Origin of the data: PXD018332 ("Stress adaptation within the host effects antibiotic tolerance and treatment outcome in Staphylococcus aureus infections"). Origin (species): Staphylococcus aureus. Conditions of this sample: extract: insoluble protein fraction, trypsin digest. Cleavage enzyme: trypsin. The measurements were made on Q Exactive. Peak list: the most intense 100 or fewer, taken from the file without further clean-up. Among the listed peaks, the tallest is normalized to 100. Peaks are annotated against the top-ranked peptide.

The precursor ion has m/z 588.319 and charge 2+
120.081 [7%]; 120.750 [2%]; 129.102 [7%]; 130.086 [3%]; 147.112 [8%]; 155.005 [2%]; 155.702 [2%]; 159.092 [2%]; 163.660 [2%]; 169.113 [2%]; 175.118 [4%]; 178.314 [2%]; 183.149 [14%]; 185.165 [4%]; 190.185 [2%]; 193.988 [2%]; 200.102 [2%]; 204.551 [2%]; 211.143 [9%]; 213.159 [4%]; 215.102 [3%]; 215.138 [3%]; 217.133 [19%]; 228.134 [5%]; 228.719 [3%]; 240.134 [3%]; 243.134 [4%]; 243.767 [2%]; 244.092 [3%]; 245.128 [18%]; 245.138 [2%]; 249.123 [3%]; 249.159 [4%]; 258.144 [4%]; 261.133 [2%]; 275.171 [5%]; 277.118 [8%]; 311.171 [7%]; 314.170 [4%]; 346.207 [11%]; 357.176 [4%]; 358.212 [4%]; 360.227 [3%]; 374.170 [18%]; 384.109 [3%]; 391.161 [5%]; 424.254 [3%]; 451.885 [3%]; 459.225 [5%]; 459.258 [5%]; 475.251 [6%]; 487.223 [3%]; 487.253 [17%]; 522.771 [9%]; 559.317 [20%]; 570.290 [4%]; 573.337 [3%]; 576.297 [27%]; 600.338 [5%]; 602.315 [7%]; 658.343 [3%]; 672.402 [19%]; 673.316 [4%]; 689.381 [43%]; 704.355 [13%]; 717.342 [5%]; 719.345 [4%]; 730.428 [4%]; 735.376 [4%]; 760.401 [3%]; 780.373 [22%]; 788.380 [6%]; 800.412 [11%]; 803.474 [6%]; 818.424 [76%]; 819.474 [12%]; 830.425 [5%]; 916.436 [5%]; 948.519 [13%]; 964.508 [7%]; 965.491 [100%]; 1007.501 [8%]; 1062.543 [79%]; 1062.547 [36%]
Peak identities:
| m/z | ion |
|---|---|
| 147.112 | y1 |
| 275.171 | y2 |
| 346.207 | y3 |
| 475.251 | y4 |
| 576.297 | y5 |
| 689.381 | y6 |
| 818.424 | y7 |
| 965.491 | y8 |
| 1062.547 | y9 |
| 211.143 | b2 |
| 358.212 | b3 |
| 487.253 | b4 |
| 600.338 | b5 |
| 830.425 | b7 |
| 129.102 | y1-H2O |
| 130.086 | y1-NH3 |
| 258.144 | y2-NH3 |
| 800.412 | y7-H2O |
| 522.771 | y9-H2O 2+ |
| 183.149 | a2 |
| 459.258 | a4 |
| 200.102 | int. AQ |
| 215.138 | int. LT |
| 217.133 | int. PF-CO |
| 243.134 | int. EL |
| 245.128 | int. PF |
| 249.123 | int. FE-CO |
| 277.118 | int. FE |
| 374.170 | int. PFE |
| 717.342 | int. PFELTE |
| 120.081 | Imm-F |
Possible peptides:
* LPFELTEAQK (0.99)
PTMs: none
Molecular formula: C54H86N12O17
Explained intensity: 59%
Bond coverage: 9 of 9
Organism: Staphylococcus aureus
Measured neutral mass: 1174.623 Da
Residues whose order the peaks leave open: none